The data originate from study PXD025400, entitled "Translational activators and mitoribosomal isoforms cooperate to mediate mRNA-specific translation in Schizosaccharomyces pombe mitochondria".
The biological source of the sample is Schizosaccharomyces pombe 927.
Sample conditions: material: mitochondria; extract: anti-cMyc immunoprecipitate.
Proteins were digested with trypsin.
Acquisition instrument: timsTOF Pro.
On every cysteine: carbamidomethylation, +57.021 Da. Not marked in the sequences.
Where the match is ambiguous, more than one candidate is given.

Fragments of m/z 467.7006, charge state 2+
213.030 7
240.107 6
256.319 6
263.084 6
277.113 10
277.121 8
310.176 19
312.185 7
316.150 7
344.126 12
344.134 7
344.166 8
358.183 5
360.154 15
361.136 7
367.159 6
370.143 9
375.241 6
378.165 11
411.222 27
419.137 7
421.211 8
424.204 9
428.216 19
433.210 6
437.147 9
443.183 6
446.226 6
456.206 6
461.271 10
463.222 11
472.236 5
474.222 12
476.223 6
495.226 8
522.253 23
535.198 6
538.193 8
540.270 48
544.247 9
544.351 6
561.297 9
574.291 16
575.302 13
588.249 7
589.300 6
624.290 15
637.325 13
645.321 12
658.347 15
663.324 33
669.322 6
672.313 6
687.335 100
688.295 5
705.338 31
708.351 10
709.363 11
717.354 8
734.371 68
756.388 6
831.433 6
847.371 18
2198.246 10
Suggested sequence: SCFETYK
Probability: 99%
Theoretical neutral mass: 933.3902 Da; Share of listed intensity explained: 35%; Bond coverage: 5 of 6; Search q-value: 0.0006; From protein: Probable electron transfer flavoprotein-ubiquinone oxidoreductase, mitochondrial (SPAC20G8.04c, P87111); Measured neutral mass: 933.387 Da; Order not fixed by the main ion series: Y6-K7
Ion assignments: {"y_2": 310.18, "y_3": 411.22, "y_4": 540.27, "y_5": 687.34, "y_5^2": 344.17, "y_6": 847.37, "y_4-H2O": 522.25, "y_5-H2O": 669.32, "int(FET-H2O)": 360.15, "int(FET)": 378.17, "int(CFE-H2O)": 419.14, "int(CFE)": 437.15, "int(CFET)": 538.19}